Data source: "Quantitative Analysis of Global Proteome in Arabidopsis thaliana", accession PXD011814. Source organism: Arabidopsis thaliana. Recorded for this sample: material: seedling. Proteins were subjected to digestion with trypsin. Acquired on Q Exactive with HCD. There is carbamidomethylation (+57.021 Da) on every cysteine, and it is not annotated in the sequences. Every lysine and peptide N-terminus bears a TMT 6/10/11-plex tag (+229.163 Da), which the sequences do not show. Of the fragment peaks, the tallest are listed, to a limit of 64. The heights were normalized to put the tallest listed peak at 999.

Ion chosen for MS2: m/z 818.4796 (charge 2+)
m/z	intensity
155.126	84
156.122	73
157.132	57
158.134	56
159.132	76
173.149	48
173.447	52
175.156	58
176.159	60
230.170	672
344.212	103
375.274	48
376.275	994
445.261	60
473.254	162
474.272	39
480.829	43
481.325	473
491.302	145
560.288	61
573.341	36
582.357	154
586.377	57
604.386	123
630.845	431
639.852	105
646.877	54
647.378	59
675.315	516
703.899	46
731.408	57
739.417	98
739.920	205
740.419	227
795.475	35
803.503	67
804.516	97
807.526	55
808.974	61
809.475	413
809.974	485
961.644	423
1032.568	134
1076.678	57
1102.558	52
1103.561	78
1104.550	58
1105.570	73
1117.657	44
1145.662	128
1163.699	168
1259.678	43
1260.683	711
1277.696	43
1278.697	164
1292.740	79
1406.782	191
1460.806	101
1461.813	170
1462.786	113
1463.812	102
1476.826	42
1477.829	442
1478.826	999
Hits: {"NESDKLDK": "99%"}
Molecular formula: C62[13C]12H125N14[15N]3O23 | Error: -0.1 ppm | Intensity explained: 60% | Cleavages seen: 7 of 7 | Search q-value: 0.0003 | Precursor neutral mass: 1634.945 Da | Order not shown by the fragments: none
Ions assigned:
230.170 intact tag
344.212 b1
376.275 y1
445.261 a2
473.254 b2
474.272 y2-NH3
481.325 y4++
491.302 y2
560.288 b3
582.357 y6++
586.377 y3-H2O
604.386 y3
630.845 b7++
646.877 y7++
647.378 y7++ isotope
675.315 b4
809.475 parent-H2O++
809.974 parent-NH3++
961.644 y4
1032.568 b5
1076.678 y5
1117.657 a6
1145.662 b6
1163.699 y6
1260.683 b7
1292.740 y7